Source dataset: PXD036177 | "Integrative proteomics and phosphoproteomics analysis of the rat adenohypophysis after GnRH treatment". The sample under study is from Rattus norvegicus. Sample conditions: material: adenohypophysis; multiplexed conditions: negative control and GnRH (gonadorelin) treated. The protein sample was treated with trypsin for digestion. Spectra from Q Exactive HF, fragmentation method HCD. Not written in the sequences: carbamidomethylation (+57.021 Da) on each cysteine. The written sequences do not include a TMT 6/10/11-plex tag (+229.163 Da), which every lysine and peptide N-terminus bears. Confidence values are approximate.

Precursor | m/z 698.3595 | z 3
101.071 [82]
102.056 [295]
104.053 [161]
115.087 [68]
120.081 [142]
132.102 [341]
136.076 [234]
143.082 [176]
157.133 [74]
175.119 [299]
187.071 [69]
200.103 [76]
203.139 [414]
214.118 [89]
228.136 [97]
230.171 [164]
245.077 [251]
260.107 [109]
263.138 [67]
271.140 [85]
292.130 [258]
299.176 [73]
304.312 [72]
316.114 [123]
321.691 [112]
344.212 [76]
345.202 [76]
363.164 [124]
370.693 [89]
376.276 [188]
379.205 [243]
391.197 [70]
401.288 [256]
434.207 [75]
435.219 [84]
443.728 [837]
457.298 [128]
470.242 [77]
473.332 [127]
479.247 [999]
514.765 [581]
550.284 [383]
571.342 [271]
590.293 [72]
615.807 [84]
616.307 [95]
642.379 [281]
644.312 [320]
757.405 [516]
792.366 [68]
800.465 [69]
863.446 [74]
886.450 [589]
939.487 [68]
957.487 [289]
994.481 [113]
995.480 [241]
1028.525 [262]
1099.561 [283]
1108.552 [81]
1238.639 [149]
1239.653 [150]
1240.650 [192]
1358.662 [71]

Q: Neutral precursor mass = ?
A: The calculation (m/z − 1.00728) × 3 returns 2092.057 Da.

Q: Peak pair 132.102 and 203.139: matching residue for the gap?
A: Observed difference: 71.037. Matching residue: alanine (A). Residue mass: 71.037.

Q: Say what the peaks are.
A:
y1+: 132.102
y2+: 203.139
b1+: 344.212
b2+: 457.298
b3+: 571.342
b4+: 642.379
b5+: 757.405
b6+: 886.450
b7+: 957.487
b8+: 1028.525
b9+: 1099.561
b12+: 1358.662
int. AAA: 214.118
int. GAV: 228.136
int. AMG: 260.107
int. QAA: 271.140
int. ADE: 316.114
int. YQA: 363.164
int. VYQ: 391.197
int. YQAA: 434.207
Imm-Q: 101.071
Imm-E: 102.056
Imm-M: 104.053
Imm-Y: 136.076
whole tag: 230.171

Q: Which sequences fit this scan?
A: {"NINADEAAAMGAVYQAAAL": "99%"}

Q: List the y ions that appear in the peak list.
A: y1 and y2.